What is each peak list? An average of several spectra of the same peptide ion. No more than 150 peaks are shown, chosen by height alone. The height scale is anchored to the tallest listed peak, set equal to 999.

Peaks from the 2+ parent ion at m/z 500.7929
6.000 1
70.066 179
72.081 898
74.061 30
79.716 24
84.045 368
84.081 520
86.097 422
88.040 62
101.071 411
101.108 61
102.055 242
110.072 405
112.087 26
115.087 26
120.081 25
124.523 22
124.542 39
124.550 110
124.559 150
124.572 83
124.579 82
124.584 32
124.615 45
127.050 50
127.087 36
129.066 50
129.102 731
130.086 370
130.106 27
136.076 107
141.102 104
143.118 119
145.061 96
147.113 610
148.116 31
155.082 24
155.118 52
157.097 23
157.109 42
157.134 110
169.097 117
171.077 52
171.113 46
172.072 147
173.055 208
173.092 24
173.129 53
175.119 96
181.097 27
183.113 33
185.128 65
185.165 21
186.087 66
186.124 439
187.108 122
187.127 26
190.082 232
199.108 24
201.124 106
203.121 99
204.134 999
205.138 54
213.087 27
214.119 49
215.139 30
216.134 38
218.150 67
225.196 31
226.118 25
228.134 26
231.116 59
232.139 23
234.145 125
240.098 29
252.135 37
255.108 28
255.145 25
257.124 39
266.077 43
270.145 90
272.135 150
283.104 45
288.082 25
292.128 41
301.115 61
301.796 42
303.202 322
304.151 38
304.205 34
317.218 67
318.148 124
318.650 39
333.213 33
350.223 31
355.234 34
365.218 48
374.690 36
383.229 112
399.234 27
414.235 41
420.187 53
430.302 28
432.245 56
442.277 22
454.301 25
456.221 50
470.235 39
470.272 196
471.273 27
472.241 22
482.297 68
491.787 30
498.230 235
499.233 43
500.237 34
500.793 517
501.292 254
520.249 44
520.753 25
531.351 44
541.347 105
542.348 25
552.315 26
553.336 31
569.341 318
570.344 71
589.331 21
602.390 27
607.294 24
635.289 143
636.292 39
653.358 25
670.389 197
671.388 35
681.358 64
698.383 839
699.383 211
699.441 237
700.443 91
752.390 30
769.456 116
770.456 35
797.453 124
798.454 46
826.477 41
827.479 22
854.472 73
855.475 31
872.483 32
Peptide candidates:
1) RELAVEVGK [0.99]
PTMs: none | Molecular formula: C43H77N13O14 | Calculated monoisotopic mass: 999.5713 Da | Explained intensity: 58% | From protein: Bifunctional chorismate mutase/prephenate dehydratase (pheA, P0A9J8) | Residues: 29-37 | Species: Escherichia coli
Annotated peaks:
72.081,V immonium
84.045,E-H2O immonium
84.081,K-NH3 immonium
86.097,L/I immonium
101.108,K immonium
102.055,E immonium
112.087,R-NH3 immonium
129.102,y1-H2O
130.086,y1-NH3
130.106,y1-H2O isotope
147.113,y1
148.116,y1 isotope
186.124,y2-H2O
187.108,y2-NH3
187.127,y2-H2O isotope
204.134,y2
205.138,y2 isotope
303.202,y3
304.205,y3 isotope
399.234,b3
414.235,y4-H2O
432.245,y4
442.277,a4
470.272,b4
471.273,b4 isotope
491.787,parent-H2O++
500.793,parent++
501.292,parent++ isotope
541.347,a5
542.348,a5 isotope
552.315,b5-NH3
569.341,b5
570.344,b5 isotope
670.389,a6
671.388,a6 isotope
681.358,b6-NH3
698.383,b6
699.383,b6 isotope
769.456,a7
770.456,a7 isotope
797.453,b7
798.454,b7 isotope
826.477,a8
827.479,a8 isotope
854.472,b8
855.475,b8 isotope

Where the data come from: Taxonomy: Escherichia coli. Fragmented using HCD.